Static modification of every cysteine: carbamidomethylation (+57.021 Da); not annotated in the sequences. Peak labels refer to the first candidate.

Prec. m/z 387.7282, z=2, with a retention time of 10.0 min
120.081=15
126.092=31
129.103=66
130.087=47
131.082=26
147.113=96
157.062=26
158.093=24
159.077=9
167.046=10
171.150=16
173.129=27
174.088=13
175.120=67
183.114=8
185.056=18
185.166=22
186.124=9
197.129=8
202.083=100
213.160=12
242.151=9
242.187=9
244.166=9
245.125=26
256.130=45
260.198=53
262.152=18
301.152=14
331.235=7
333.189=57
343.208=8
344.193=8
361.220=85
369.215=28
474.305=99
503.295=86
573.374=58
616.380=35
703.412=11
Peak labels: 202.083 (b2) | 474.305 (y4) | 361.220 (y3) | 175.120 (y1) | 573.374 (y5) | 245.125 (y2-NH3) | 158.093 (y1-NH3) | 185.166 (internal-VI-CO) | 185.056 (b2-NH3) | 262.152 (y2) | 301.152 (b3) | 174.088 (a2) | 213.160 (internal-VI) | 344.193 (y3-NH3) | 343.208 (y3-H2O)
Sequences that fit:
1. SNVIVSR: 0.99
Elemental formula: C32H59N11O11 | Precursor error: +3.0 ppm | Bonds covered: 5 of 6 | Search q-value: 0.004 | Observed mass: 773.442 Da | Residues whose order the peaks leave open: S1-N2

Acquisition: Experimental condition: organism: Clostridium kluyveri-dominated enrichment culture; material: cell pellet; medium: mineral medium. Enzymatic digestion was performed using trypsin. Run on Q Exactive, fragmented with HCD.